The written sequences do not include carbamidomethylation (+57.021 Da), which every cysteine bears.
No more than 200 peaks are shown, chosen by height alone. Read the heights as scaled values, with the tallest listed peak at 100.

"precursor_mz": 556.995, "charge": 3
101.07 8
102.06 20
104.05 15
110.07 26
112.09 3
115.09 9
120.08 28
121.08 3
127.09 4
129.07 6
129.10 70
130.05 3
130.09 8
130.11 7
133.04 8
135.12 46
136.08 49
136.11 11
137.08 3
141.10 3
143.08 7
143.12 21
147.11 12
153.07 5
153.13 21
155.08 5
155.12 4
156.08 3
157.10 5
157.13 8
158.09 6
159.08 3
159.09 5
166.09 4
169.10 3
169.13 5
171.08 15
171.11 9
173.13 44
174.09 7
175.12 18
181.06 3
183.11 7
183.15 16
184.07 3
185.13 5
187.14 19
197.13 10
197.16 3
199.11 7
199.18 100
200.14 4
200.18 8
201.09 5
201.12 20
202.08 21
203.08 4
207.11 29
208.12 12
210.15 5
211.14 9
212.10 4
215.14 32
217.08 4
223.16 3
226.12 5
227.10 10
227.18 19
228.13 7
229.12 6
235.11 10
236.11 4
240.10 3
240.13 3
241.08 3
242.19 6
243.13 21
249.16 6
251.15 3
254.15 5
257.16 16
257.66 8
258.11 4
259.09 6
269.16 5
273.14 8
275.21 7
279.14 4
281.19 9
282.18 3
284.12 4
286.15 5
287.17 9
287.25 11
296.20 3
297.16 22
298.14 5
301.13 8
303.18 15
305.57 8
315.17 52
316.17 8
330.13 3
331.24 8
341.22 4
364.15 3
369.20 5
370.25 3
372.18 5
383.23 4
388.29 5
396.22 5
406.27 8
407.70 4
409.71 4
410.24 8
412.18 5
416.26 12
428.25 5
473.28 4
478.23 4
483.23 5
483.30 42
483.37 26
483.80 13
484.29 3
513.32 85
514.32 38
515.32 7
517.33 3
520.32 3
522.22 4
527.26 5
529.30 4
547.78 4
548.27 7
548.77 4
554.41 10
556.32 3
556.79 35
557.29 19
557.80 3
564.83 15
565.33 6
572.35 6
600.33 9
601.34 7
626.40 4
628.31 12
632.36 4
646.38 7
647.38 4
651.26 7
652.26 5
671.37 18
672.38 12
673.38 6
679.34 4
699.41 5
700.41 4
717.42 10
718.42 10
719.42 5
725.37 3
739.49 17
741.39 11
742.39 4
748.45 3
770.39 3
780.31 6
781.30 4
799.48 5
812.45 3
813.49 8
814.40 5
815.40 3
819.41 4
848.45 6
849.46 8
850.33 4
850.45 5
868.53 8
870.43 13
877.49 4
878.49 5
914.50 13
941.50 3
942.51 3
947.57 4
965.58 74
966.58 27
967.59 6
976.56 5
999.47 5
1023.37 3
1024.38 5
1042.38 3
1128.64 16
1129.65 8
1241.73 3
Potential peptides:
1. LINSLYPEGQAPVK[Label:13C(6)]K[Label:13C(6)]	high
Elemental formula: C64[13C]12H125N19O22; Calculated monoisotopic mass: 1667.9649 Da; Explained intensity: 34%; Bond coverage: 11 of 14; From protein: Transgelin-2 (Tagln2, Q9WVA4); Location: 65-79; Organism: Mus musculus; Neutral mass: 1667.963 Da; Residues whose order the peaks leave open: G9-Q10, P12-V13
Ions assigned:
- y1, 153.13
- y2, 287.25
- y4, 483.37
- y4^2+, 242.19
- y5, 554.41
- y7, 739.49
- y7^2+, 370.25
- y8, 868.53
- y9, 965.58
- y9^2+, 483.30
- y10, 1128.64
- y10^2+, 564.83
- y11, 1241.73
- b2, 227.18
- b3, 341.22
- b4, 428.25
- y1-H2O, 135.12
- y1-NH3, 136.11
- y9-H2O, 947.57
- b4-H2O, 410.24
- a2, 199.18
- int. PEG, 284.12
- int. QAP, 297.16
- int. INS, 315.17
- int. PVK[Label:13C(6)], 331.24
- int. PEGQ, 412.18
- int. NSLY, 478.23
- Q immonium, 101.07
- E immonium, 102.06
- Y immonium, 136.08
- Y immonium isotope, 137.08
- a2 isotope, 200.18
- int. INS isotope, 316.17
- y9^2+ isotope, 483.80
- y9^2+ 2nd isotope, 484.29
- y10^2+ isotope, 565.33
- y9 isotope, 966.58
- y9 2nd isotope, 967.59
- y10 isotope, 1129.65

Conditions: The sample comes from Mus musculus. The sample: treatment: pulsed SILAC heavy lysine diet. Proteins were subjected to digestion with trypsin. Ion dissociation was performed by HCD.